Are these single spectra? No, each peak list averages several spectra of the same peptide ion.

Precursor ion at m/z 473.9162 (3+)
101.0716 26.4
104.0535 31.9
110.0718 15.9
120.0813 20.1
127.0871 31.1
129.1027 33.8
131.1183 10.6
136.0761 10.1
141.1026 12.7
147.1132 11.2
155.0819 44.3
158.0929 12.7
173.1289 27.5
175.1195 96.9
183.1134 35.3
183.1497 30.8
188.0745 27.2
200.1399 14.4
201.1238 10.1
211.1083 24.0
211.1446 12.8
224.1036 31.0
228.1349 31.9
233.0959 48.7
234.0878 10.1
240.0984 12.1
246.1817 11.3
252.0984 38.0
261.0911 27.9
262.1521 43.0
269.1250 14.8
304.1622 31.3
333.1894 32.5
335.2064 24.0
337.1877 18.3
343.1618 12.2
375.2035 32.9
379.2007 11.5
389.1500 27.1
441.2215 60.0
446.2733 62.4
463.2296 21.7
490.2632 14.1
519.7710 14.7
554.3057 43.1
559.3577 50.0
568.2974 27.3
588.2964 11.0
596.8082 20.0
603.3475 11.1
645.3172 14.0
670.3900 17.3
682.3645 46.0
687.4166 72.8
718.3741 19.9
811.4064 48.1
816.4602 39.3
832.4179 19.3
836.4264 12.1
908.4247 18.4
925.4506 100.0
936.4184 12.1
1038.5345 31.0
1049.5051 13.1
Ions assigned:
* 101.0716 = Imm-Q
* 110.0718 = Imm-H
* 158.0929 = y1-17
* 175.1195 = y1
* 200.1399 = a2
* 211.1083 = b2-17
* 228.1349 = b2
* 269.1250 = int. NGP
* 304.1622 = y2
* 379.2007 = y9^3
* 441.2215 = y3
* 463.2296 = y7^2
* 519.7710 = y8^2
* 554.3057 = y4
* 568.2974 = y9^2
* 588.2964 = y10-17^2
* 596.8082 = y10^2
* 645.3172 = y11-17^2
* 682.3645 = y5
* 811.4064 = y6
* 908.4247 = y7-17
* 925.4506 = y7
* 1038.5345 = y8
Call: INGPLNEQLHER (confidence 99%)
Formula: C60H98N20O20; Calculated monoisotopic mass: 1418.7266 Da; Share of listed intensity explained: 41%; Order not shown by the fragments: I1-N2

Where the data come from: The material is from Escherichia coli. For these spectra the fragmentation method was HCD.